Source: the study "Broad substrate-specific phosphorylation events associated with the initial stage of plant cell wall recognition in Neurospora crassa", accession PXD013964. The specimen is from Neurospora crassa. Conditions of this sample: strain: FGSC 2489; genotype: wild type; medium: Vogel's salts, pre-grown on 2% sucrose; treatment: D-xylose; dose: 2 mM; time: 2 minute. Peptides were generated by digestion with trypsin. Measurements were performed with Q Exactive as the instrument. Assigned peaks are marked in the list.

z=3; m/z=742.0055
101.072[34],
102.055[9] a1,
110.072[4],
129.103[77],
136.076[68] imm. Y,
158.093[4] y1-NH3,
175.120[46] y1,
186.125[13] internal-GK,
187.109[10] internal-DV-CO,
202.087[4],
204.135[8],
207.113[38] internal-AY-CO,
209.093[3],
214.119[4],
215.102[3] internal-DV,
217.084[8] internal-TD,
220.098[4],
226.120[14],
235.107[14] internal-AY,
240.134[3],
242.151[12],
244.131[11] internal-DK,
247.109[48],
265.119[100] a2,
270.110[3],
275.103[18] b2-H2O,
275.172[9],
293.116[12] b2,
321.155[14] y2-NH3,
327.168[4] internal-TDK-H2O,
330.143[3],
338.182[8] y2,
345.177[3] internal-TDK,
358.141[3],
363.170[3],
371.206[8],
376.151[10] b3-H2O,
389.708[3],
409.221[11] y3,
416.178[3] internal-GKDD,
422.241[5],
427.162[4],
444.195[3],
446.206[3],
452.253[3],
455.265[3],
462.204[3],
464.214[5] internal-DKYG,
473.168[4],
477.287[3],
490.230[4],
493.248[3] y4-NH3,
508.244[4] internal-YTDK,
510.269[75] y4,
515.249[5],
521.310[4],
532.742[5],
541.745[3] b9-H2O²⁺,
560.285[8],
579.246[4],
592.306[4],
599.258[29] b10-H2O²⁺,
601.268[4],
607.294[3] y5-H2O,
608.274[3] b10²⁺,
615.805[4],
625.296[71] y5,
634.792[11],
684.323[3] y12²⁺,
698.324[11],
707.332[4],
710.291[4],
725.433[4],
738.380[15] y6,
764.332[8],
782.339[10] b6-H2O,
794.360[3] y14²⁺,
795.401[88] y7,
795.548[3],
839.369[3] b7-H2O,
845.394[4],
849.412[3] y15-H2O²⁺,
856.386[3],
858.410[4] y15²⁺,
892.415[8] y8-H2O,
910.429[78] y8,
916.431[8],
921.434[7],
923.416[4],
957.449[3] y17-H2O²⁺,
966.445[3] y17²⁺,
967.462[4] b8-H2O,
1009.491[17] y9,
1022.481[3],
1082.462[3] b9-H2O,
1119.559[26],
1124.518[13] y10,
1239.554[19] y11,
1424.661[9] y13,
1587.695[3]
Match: EYTDKYGKDDVDGIDTAYR
Assignment confidence: high
Elemental formula: C96H142N24O37 | Share of listed intensity explained: 68% | Observed mass: 2222.995 Da | Order taken from the database: E1-Y2, T3-D4